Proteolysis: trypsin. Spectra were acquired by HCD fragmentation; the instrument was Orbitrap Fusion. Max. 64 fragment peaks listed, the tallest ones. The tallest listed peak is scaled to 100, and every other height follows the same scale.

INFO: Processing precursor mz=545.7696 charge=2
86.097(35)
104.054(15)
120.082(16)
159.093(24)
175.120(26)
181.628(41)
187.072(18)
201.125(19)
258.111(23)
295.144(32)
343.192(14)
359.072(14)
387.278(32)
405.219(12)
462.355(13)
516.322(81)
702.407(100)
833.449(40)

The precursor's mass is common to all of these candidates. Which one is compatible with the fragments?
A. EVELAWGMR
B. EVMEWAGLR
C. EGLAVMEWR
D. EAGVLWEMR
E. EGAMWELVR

EGAMWELVR, labeled E. Totals of matched b and y ions: 1 for A, 1 for B, 2 for C, 3 for D and 7 for E.

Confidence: 0.99
Assigned peaks:
y1 175.12
y3 387.28
y4 516.32
y5 702.41
y6 833.45
b2 187.07
b3 258.11
y5-NH3²⁺ 343.19
immonium L/I 86.10
immonium M 104.05
immonium W 159.09